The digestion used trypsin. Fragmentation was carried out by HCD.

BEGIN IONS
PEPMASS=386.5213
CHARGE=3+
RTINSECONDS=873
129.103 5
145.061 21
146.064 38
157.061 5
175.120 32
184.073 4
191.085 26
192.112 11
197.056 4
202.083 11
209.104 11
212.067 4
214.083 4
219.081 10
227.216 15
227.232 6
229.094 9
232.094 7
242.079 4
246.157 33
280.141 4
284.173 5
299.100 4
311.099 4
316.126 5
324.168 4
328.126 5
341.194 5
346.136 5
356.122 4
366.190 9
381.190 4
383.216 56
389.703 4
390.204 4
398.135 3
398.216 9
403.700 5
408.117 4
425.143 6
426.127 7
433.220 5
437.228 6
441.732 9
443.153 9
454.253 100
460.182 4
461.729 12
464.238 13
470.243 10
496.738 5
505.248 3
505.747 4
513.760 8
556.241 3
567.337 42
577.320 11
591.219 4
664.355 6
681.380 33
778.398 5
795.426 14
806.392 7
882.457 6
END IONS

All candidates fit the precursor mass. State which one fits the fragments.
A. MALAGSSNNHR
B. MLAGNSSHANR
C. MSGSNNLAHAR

Final answer: C, MSGSNNLAHAR. The b and y ions that match come to 2 for A, 2 for B and 17 for C.

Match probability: 99%
Labelled peaks:
  145.06 int SG
  175.12 y1
  184.07 int SN-H2O
  191.09 a2
  192.11 y3^2+
  202.08 int SN
  209.10 int AH
  214.08 int SGS-H2O
  219.08 b2
  229.09 int NN
  232.09 int SGS
  246.16 y2
  280.14 int AHA
  284.17 y5^2+
  316.13 int SNN
  341.19 y6^2+
  346.14 int SGSN
  366.19 y3-NH3
  383.22 y3
  389.70 y7-NH3^2+
  398.22 y7^2+
  433.22 y8-NH3^2+
  437.23 y4-NH3
  441.73 y8^2+
  454.25 y4
  461.73 y9-NH3^2+
  470.24 y9^2+
  505.25 y10-NH3^2+
  505.75 y10-NH3^2+ isotope
  513.76 y10^2+
  567.34 y5
  591.22 b6
  664.36 y6-NH3
  681.38 y6
  778.40 y7-NH3
  795.43 y7
  882.46 y8